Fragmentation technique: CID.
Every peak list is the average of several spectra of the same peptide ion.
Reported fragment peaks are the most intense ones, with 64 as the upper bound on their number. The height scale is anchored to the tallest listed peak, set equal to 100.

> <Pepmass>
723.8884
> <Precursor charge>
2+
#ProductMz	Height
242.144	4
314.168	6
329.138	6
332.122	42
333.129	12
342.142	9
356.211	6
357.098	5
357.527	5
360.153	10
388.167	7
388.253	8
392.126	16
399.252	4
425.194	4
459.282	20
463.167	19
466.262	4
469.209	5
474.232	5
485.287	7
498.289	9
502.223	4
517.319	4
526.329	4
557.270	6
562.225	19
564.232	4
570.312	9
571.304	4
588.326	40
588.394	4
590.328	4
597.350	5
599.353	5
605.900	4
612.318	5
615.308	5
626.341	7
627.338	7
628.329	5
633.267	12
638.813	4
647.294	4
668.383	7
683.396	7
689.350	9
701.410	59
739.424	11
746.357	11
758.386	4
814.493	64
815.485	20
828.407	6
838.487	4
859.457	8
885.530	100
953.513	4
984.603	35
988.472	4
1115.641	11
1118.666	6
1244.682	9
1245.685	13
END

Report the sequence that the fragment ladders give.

The precursor ion at m/z 723.8884 carries charge 2+, so its neutral mass is 1445.762 Da.

y ions read from the C-terminal end; the starting point is water plus a proton (19.018):
y(n) 388.253: +369.235 = an unresolved gap
y(n) 459.282: +71.029 = A
y(n) 588.326: +129.044 = E
y(n) 701.410: +113.084 = L/I
y(n) 814.493: +113.083 = L/I
y(n) 885.530: +71.037 = A
y(n) 984.603: +99.073 = V
y(n) 1115.641: +131.038 = M
y(n) 1244.682: +129.041 = E
Last y ion to MH+: 202.09 = perhaps A + M, or C + V, or T + T (order unknown)

b series, read from the N-terminus, beginning at a proton (1.007):
b(n) 332.122: +331.115 = an unresolved gap
b(n) 463.167: +131.045 = M
b(n) 562.225: +99.058 = V
b(n) 633.267: +71.042 = A
b(n) 746.357: +113.090 = L/I
b(n) 988.472: +242.115 = perhaps E + L/I, or N + Q (order unknown)

So far the sequence reads (202.09 Da)EMVALLEA(369.235 Da), with masses in place of the unread parts. Read L as L or I.

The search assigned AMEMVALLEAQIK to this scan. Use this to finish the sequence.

202.09 = AM (calculated 202.078)
369.235 = QIK (calculated 369.238)
Total: 1445.762 Da calculated, 1445.762 Da from the precursor.

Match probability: 0.99
Explained peaks: internal-QI = 242.144, internal-LEA = 314.168, internal-EAQ = 329.138, b3 = 332.122, b3 isotope = 333.129, internal-EMV-H2O = 342.142, internal-LLE = 356.211, internal-EMV = 360.153, y3 = 388.253, internal-MEM = 392.126, y4 = 459.282, b4 = 463.167, b5 = 562.225, y5-H2O = 570.312, y5-NH3 = 571.304, y5 = 588.326, b6 = 633.267, y6-H2O = 683.396, y6 = 701.410, b7 = 746.357, y7 = 814.493, y7 isotope = 815.485, y8 = 885.530, y9 = 984.603, b9 = 988.472, y10 = 1115.641, y11 = 1244.682, y11 isotope = 1245.685